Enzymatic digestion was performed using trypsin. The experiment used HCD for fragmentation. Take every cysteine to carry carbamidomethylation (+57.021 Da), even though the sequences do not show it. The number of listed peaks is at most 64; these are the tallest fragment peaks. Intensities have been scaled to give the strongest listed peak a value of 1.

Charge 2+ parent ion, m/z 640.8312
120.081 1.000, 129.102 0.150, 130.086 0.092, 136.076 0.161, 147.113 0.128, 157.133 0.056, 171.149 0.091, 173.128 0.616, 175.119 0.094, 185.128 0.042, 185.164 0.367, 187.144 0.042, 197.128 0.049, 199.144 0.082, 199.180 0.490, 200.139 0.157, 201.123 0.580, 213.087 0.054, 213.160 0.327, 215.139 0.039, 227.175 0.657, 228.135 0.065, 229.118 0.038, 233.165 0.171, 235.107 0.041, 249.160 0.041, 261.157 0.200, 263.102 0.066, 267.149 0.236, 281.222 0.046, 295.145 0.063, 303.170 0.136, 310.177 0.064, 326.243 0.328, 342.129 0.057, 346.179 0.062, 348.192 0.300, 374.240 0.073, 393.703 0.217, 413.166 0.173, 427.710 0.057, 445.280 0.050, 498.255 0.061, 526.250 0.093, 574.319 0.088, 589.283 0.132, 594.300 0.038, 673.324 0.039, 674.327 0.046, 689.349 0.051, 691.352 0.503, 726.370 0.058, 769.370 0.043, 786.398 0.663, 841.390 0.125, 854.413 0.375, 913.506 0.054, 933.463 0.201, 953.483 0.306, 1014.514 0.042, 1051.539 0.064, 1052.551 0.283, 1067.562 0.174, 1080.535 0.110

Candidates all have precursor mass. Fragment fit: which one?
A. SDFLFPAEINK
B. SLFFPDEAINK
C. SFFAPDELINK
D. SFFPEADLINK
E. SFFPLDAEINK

Choice B (SLFFPDEAINK). Tally of matched b and y ions: 4 for A, 12 for B, 4 for C, 4 for D and 6 for E.

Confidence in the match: 99%
Matched peaks: 147.11 [y1], 261.16 [y2], 374.24 [y3], 445.28 [y4], 574.32 [y5], 689.35 [y6], 786.40 [y7], 393.70 [y7^2], 933.46 [y8], 1080.54 [y9], 201.12 [b2], 348.19 [b3], 129.10 [y1-H2O], 130.09 [y1-NH3], 769.37 [y7-NH3], 173.13 [a2], 342.13 [int. PDE], 413.17 [int. PDEA], 526.25 [int. PDEAI], 120.08 [imm(F)]